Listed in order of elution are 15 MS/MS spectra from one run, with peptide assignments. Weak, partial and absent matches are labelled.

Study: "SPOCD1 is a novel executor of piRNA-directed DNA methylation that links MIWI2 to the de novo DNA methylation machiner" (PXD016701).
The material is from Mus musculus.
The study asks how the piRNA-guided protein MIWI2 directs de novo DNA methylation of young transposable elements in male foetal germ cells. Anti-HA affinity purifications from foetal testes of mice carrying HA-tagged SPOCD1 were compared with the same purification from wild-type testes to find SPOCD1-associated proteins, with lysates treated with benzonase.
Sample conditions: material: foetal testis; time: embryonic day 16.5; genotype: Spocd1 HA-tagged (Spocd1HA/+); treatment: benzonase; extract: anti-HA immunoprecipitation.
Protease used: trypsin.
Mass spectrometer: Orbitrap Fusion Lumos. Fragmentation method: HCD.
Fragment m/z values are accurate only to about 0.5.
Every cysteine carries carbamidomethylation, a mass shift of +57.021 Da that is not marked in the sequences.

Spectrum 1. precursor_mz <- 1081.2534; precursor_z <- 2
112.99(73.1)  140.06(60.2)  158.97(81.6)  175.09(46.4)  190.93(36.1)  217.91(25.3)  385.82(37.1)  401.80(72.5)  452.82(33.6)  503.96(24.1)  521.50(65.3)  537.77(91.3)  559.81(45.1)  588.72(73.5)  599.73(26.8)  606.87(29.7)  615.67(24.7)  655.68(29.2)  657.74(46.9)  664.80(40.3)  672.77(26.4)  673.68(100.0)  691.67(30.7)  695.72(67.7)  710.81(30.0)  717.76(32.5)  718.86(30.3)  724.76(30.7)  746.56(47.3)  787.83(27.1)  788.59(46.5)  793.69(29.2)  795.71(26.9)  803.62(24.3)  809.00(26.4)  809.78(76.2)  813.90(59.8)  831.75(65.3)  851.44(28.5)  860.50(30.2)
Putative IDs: no reliable match

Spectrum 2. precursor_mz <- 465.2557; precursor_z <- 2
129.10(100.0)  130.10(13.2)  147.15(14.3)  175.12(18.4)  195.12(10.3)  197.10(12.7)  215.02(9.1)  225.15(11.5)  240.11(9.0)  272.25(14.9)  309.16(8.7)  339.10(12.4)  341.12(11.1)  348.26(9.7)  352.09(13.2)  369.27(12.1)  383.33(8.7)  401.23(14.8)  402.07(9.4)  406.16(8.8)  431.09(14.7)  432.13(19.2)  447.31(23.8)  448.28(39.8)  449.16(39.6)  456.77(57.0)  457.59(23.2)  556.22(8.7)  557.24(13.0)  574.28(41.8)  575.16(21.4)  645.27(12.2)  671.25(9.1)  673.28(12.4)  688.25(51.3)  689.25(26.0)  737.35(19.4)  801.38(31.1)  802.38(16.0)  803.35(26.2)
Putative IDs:
1. KINPENSK | 95%
Backbone bonds with an ion: 5 of 7
Taxon: Mus musculus
Matched peaks: y1-H2O+ = 129.10; y1+ = 147.15; b2-NH3+ = 225.15; b3-NH3+ = 339.10; y3+ = 348.26; y7++ = 401.23; y5-H2O+ = 556.22; y5-NH3+ = 557.24; y5+ = 574.28; y6-NH3+ = 671.25; y6+ = 688.25; y6+ isotope = 689.25; y7+ = 801.38; y7+ isotope = 802.38

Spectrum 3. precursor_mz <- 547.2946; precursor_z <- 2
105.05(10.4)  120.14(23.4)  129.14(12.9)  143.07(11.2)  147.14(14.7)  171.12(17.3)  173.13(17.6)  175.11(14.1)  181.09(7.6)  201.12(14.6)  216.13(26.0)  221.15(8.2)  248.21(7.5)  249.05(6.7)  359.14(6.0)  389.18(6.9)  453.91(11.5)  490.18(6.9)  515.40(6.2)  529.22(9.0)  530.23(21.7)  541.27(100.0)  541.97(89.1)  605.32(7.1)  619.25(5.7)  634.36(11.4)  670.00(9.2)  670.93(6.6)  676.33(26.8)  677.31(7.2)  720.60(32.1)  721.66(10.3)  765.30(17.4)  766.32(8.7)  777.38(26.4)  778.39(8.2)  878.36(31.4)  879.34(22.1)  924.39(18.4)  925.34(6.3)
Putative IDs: none found

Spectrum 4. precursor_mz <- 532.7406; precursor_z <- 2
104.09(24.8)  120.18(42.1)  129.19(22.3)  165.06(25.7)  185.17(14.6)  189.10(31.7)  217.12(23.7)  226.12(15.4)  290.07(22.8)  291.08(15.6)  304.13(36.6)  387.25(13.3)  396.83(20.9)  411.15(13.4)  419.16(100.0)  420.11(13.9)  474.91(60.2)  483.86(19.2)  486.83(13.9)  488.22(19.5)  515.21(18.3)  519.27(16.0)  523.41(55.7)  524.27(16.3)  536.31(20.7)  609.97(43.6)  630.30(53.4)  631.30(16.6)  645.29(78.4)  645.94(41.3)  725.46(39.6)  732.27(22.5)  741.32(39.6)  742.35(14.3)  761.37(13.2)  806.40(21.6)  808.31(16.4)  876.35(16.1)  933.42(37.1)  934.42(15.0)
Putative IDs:
1. MGDMPELSGK | 90%
Backbone bonds with an ion: 4 of 9
Taxon: Mus musculus
Matched peaks: y1-H2O+ = 129.19; b2+ = 189.10; b3+ = 304.13; y4-NH3+ = 387.25; y5-H2O+ or b5-NH3+ = 515.21; prec-H2O++ = 523.41; y6+ = 630.30; y6+ isotope = 631.30; y7+ = 761.37; y8+ = 876.35; y9+ = 933.42; y9+ isotope = 934.42

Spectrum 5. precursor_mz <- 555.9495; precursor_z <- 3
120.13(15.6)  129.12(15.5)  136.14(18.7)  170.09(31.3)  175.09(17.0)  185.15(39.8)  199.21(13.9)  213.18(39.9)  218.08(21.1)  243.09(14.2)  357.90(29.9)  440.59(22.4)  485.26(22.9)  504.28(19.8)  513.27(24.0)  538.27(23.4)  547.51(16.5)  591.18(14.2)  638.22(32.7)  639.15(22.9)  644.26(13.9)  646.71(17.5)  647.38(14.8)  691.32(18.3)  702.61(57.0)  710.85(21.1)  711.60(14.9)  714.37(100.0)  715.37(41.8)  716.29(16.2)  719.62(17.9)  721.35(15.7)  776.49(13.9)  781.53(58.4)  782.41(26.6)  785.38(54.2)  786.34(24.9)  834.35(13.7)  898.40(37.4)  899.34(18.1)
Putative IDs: no reliable match

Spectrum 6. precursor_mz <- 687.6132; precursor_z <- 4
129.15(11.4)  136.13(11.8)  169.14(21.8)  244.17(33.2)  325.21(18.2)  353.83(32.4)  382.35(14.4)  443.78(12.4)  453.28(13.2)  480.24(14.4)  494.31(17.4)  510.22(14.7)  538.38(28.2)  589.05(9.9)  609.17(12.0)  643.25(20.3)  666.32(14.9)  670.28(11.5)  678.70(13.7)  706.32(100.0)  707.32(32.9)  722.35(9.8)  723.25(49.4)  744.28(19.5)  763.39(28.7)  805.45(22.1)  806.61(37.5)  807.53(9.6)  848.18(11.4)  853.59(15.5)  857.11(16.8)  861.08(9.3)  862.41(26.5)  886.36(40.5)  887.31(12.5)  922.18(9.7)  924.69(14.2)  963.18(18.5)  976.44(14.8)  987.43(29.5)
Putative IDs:
1. KVNVTVDYIRPASPATETVPAFSER | 90%
Backbone bonds with an ion: 8 of 24
Taxon: Mus musculus
Matched peaks: imm(Y) = 136.13; b3-NH3+ = 325.21; y6++ = 353.83; b12+++ = 453.28; y4+ = 538.38; y5+ = 609.17; y6+ = 706.32; y6+ isotope = 707.32; b13++ = 722.35; y7+ = 805.45; b15++ = 806.61; b16-H2O++ = 848.18; b16++ = 857.11; b18-H2O++ = 963.18

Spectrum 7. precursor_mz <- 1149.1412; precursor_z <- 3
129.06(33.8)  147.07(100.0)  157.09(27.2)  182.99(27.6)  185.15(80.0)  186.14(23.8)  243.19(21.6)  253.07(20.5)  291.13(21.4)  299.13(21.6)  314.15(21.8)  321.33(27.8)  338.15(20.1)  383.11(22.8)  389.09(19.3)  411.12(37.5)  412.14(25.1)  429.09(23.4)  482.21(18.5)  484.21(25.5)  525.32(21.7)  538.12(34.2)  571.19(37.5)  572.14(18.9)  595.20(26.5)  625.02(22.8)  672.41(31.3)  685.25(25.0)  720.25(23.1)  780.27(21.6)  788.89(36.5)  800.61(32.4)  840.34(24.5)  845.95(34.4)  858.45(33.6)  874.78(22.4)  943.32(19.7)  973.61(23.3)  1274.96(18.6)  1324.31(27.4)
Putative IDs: not identified

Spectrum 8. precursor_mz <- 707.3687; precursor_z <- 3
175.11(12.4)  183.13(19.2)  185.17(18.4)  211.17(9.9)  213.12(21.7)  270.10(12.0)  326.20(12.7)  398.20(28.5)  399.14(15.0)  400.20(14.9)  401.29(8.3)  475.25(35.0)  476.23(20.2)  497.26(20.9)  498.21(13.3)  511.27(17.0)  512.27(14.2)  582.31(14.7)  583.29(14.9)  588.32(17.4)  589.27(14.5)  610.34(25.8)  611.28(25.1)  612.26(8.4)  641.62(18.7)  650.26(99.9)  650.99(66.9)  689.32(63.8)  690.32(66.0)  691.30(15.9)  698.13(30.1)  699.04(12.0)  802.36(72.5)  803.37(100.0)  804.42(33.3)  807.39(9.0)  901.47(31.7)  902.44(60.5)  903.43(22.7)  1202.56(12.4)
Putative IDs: no reliable match

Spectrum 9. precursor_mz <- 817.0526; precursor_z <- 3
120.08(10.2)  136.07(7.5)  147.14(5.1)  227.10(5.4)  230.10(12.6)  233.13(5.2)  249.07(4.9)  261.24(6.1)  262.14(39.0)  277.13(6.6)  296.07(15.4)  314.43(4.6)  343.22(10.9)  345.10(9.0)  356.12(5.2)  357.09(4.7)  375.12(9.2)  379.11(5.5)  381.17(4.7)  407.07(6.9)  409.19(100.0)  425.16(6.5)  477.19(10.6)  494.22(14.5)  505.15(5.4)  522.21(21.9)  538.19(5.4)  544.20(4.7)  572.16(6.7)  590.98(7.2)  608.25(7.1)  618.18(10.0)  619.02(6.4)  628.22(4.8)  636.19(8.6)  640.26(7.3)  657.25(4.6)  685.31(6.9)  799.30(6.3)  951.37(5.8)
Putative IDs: no peptide assigned

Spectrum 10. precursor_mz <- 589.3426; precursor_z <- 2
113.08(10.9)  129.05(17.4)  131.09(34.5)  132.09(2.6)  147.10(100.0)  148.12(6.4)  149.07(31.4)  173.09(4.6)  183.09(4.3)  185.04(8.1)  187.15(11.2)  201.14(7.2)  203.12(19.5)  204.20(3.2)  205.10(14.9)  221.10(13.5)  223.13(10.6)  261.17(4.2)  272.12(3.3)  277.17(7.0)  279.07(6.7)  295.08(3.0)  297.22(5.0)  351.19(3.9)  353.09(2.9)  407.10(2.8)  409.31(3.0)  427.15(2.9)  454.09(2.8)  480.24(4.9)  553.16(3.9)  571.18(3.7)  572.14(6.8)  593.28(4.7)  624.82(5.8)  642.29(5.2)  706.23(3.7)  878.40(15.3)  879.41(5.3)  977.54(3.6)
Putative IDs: no confident match

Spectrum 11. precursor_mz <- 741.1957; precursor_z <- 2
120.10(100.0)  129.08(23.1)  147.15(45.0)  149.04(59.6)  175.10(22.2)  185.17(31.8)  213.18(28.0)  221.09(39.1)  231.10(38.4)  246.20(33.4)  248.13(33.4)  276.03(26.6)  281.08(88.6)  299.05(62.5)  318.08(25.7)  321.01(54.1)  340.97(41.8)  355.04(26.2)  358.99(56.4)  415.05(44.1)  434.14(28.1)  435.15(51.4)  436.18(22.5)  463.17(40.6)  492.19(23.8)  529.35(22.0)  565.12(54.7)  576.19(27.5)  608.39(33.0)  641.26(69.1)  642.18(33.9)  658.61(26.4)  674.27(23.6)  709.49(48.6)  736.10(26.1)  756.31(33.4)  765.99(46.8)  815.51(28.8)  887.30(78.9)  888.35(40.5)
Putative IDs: none found

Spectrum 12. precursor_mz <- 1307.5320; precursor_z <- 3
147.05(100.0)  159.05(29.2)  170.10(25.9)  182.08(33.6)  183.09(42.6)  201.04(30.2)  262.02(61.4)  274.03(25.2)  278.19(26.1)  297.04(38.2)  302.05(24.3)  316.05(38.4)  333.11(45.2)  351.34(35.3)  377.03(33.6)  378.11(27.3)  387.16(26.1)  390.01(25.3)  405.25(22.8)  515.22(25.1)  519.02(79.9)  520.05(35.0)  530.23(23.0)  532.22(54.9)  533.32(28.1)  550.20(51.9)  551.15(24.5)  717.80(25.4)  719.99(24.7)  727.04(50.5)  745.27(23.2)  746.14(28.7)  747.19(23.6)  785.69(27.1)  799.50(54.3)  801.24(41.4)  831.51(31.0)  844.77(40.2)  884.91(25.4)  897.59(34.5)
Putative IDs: unidentified

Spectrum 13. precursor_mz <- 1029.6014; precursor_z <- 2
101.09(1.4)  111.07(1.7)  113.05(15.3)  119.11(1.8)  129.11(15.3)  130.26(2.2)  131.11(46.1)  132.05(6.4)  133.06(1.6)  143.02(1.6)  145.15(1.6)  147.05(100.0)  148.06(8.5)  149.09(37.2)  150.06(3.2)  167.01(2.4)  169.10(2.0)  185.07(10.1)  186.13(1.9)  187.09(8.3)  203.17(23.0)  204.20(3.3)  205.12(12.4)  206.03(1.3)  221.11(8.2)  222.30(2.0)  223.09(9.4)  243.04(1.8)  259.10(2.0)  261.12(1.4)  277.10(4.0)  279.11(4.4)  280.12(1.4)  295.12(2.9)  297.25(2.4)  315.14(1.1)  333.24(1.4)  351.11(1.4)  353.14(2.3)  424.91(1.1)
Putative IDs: none found

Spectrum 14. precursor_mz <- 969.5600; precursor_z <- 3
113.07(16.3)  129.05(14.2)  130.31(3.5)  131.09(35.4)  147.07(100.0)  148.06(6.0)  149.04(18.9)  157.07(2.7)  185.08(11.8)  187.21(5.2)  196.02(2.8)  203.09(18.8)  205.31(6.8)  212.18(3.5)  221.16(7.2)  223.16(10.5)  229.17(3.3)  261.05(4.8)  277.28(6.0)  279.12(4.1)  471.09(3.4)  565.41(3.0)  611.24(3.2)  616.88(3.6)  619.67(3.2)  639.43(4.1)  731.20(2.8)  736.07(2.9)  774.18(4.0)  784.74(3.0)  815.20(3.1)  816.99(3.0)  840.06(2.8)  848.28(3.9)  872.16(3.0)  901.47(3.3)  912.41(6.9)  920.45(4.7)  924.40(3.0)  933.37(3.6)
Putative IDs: no confident match

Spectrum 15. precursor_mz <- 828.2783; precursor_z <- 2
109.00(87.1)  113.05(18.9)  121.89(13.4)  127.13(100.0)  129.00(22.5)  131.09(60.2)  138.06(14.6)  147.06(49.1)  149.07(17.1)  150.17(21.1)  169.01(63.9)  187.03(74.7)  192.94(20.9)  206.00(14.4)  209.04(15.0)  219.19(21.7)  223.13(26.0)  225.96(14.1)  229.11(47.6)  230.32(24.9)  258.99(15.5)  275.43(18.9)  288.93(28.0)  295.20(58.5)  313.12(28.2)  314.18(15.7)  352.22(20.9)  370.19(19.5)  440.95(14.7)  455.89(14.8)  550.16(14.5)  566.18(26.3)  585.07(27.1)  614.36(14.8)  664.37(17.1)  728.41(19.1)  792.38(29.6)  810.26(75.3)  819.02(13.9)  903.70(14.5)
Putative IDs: no confident match